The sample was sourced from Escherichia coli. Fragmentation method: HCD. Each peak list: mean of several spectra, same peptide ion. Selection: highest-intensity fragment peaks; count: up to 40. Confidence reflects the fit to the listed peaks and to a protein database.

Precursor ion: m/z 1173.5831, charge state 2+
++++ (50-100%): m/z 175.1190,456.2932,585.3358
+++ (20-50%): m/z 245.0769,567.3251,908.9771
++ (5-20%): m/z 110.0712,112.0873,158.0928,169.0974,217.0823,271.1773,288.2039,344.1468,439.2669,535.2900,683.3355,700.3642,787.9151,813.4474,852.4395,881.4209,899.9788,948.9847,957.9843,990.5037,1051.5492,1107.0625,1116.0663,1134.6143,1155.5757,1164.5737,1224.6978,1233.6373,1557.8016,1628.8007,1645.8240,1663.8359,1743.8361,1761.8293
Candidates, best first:
1. DEVADLEAAGIGIIQIDEPALR and a potassium ion in place of a proton (+37.956 Da), position not fixed by the fragments (0.99)
Peak identities: 175.1190: y1 | 288.2039: y2 | 456.2932: y4 | 585.3358: y5 | 700.3642: y6 | 813.4474: y7 | 1224.6978: y11 | 852.4395: y16(2+) | 908.9771: y17(2+) | 1051.5492: y20(2+) | 1116.0663: y21(2+) | 245.0769: b2 | 344.1468: b3 | 1761.8293: b17 | 158.0928: y1-NH3 | 271.1773: y2-NH3 | 439.2669: y4-NH3 | 567.3251: y5-H2O | 683.3355: y6-NH3 | 899.9788: y17-H2O(2+) | 957.9843: y18-NH3(2+) | 1107.0625: y21-H2O(2+) | 1628.8007: b16-H2O | 1743.8361: b17-H2O | 217.0823: a2 | 1164.5737: p-H2O(2+) | 169.0974: int. PA | 112.0873: imm(R-NH3)